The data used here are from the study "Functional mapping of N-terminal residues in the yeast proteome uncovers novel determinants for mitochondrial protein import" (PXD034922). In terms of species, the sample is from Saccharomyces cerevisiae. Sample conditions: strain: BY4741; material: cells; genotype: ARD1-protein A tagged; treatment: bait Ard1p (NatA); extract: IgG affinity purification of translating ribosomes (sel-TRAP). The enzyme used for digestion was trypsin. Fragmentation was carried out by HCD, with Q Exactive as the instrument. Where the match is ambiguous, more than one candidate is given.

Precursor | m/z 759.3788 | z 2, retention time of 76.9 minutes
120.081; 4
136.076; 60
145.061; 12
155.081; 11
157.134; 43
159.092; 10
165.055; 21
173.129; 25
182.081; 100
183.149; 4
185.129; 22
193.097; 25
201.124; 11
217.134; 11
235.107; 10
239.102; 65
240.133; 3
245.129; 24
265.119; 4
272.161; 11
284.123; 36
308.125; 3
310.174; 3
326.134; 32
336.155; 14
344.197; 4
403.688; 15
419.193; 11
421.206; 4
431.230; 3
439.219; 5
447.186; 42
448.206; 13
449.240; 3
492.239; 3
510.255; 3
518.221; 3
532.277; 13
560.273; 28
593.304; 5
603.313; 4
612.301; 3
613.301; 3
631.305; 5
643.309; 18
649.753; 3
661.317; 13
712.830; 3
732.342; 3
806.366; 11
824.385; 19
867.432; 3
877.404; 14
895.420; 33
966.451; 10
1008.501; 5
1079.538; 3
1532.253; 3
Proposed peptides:
1) AIPGEYITYALSGY (prob. 0.99)
Formula: C72H104N14O22 | Matched intensity: 66% | Bond coverage: 7 of 13 | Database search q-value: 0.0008 | Protein match: Small ribosomal subunit protein eS21B (RPS21B, Q3E754) | Location: 45-58 | Termini: one end was not made by the enzyme | Stretches of unproven order: A1-I2, P3-Y6, I7-Y9
Interpreted peaks:
120.081; 4 <?>
136.076; 60 <imm Y>
145.061; 12 <int. SG>
155.081; 11 <int. PG>
157.134; 43 <a2>
159.092; 10 <?>
165.055; 21 <?>
173.129; 25 <int. LS-CO>
182.081; 100 <y1>
183.149; 4 <?>
185.129; 22 <b2>
193.097; 25 <?>
201.124; 11 <int. LS>
217.134; 11 <?>
235.107; 10 <int. YA>
239.102; 65 <y2>
240.133; 3 <?>
245.129; 24 <?>
265.119; 4 <int. TY>
272.161; 11 <int. ALS>
284.123; 36 <int. PGE>
308.125; 3 <y3-H2O>
310.174; 3 <?>
326.134; 32 <y3>
336.155; 14 <int. TYA>
344.197; 4 <?>
403.688; 15 <?>
419.193; 11 <?>
421.206; 4 <y4-H2O>
431.230; 3 <?>
439.219; 5 <y4>
447.186; 42 <int. PGEY>
448.206; 13 <?>
449.240; 3 <int. ITYA>
492.239; 3 <y5-H2O>
510.255; 3 <y5>
518.221; 3 <?>
532.277; 13 <?>
560.273; 28 <int. PGEYI>
593.304; 5 <?>
603.313; 4 <a6>
612.301; 3 <?>
613.301; 3 <b6-H2O>
631.305; 5 <b6>
643.309; 18 <?>
649.753; 3 <?>
661.317; 13 <int. PGEYIT>
712.830; 3 <?>
732.342; 3 <?>
806.366; 11 <?>
824.385; 19 <?>
867.432; 3 <?>
877.404; 14 <?>
895.420; 33 <?>
966.451; 10 <?>
1008.501; 5 <b9>
1079.538; 3 <b10>
1532.253; 3 <?>